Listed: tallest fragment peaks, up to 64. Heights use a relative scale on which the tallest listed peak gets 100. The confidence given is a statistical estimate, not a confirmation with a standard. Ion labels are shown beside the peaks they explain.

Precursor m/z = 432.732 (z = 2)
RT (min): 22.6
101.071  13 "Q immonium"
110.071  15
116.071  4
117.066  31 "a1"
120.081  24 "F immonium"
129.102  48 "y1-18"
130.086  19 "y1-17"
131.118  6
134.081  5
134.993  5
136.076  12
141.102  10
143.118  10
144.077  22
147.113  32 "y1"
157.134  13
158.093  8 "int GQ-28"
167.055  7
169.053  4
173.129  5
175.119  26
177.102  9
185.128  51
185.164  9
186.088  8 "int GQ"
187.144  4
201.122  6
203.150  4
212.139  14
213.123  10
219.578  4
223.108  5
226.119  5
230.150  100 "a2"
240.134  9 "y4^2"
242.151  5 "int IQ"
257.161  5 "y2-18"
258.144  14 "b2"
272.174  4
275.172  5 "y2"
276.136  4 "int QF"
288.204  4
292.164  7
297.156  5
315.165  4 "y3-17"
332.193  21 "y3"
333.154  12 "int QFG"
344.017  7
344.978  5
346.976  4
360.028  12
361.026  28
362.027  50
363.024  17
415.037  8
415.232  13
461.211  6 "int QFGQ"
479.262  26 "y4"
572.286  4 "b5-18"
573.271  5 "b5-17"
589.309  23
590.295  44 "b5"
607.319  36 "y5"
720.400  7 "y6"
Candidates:
#1 (+57.02)-SIQFGQK: moderate
Neutral mass: 863.449 Da

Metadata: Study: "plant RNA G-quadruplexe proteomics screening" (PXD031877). Sample: Arabidopsis thaliana. Sample conditions: material: 7-day-old seedling lysate. The digesting enzyme was trypsin. Run on Q Exactive HF-X.